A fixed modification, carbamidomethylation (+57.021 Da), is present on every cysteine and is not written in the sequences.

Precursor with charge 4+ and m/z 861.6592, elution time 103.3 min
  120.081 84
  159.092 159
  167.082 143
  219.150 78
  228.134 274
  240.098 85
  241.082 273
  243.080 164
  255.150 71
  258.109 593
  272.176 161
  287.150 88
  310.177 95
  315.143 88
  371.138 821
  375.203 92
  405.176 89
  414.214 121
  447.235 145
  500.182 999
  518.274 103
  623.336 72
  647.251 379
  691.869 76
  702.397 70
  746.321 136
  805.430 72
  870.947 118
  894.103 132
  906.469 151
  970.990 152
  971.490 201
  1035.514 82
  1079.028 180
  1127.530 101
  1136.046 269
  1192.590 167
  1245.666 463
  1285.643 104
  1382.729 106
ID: (-17.03)-QMQEFVQWLNSEEAMNLHPVEFAALAHYK [99%]
Modified residues: cyclisation to pyroglutamate on the N-terminus; Elemental formula: C157H227N39O45S2; Calculated mass: 3442.6115 Da; Cleavages seen: 20 of 28; Species: Homo sapiens
Labelled peaks:
- imm. F, 120.081
- imm. W, 159.092
- internal-VQ, 228.134
- internal-QE-H2O, 240.098
- b_2, 243.080
- internal-QE, 258.109
- y_2, 310.177
- b_3, 371.138
- internal-FVQ, 375.203
- internal-QEF, 405.176
- internal-VQW, 414.214
- y_3, 447.235
- b_4, 500.182
- y_4, 518.274
- y_11++, 623.336
- b_5, 647.251
- y_12++, 691.869
- y_6, 702.397
- b_6, 746.321
- y_14++, 805.430
- y_15++, 870.947
- y_16++, 906.469
- y_17++, 970.990
- y_17++ M+1, 971.490
- y_18++, 1035.514
- y_19++, 1079.028
- y_20-NH3++, 1127.530
- y_20++, 1136.046
- y_21++, 1192.590
- y_11, 1245.666
- y_22++, 1285.643
- y_12, 1382.729

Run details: The sample is from Homo sapiens. Experimental condition: method: LC-MS/MS Q Exactive. The proteins had been digested by trypsin. The spectra were recorded with HCD fragmentation.